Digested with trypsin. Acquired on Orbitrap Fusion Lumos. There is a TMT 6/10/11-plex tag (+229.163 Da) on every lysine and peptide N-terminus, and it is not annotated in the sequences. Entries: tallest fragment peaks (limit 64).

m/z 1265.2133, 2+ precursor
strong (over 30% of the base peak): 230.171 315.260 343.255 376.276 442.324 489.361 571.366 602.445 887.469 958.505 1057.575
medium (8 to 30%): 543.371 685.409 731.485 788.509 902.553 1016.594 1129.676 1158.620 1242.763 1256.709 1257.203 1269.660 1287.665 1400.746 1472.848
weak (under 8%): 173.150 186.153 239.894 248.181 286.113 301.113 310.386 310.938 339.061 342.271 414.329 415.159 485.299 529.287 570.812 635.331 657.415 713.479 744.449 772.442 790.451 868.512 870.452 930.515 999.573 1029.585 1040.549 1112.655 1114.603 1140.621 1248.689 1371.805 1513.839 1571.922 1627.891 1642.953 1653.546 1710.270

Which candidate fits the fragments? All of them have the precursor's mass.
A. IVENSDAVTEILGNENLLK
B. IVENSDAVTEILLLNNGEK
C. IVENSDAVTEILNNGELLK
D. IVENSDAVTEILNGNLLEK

Candidate C. Per candidate, the matched b and y ions number 22 for A, 20 for B, 25 for C and 23 for D.

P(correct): 99%
Marked peaks: whole tag 230.171 | int NNG 286.113 | int NGE 301.113 | a1 315.260 | b1 343.255 | y1 376.276 | a2 414.329 | int NNGE 415.159 | b2 442.324 | y2 489.361 | a3 543.371 | b3 571.366 | y3 602.445 | a4 657.415 | b4 685.409 | y4-H2O 713.479 | y4 731.485 | a5 744.449 | b5 772.442 | y5 788.509 | b6 887.469 | y6 902.553 | a7 930.515 | b7 958.505 | y7-NH3 999.573 | y7 1016.594 | a8 1029.585 | b8-NH3 1040.549 | b8 1057.575 | y8-NH3 1112.655 | y8 1129.676 | b9-H2O 1140.621 | b9 1158.620 | y9 1242.763 | parent-NH3++ 1256.709 | parent-NH3++ iso1 1257.203 | b10-H2O 1269.660 | b10 1287.665 | y10 1371.805 | b11 1400.746 | y11 1472.848 | b12 1513.839 | y12 1571.922 | y13 1642.953